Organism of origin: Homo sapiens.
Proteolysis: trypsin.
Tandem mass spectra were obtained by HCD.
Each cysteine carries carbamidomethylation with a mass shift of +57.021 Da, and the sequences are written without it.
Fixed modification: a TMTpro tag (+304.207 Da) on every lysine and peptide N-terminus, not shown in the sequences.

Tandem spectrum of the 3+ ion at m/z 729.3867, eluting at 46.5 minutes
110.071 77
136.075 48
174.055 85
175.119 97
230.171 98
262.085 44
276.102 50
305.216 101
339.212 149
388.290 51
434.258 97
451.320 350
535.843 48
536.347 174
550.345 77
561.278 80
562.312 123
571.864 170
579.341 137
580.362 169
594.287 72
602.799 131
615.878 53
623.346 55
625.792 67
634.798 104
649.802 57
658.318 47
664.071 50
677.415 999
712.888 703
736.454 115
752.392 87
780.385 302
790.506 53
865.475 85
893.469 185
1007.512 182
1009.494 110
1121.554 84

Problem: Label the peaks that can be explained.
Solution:
262.085: int. NM[Oxidation]
276.102: int. M[Oxidation]Q
305.216: whole tag
339.212: y3++
434.258: b1
451.320: y1
562.312: b2
580.362: y2
677.415: y3
752.392: a3
780.385: b3
790.506: y4
865.475: a4
893.469: b4
1007.512: b5
1121.554: b6

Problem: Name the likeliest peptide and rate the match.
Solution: EQW[Dioxidation]LNNM[Oxidation]QIPEK
Posterior probability: 90%
Lower-ranked matches: none

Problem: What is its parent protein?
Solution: Spectrin beta chain, non-erythrocytic 1 (SPTBN1, Q01082), residues 869 to 880.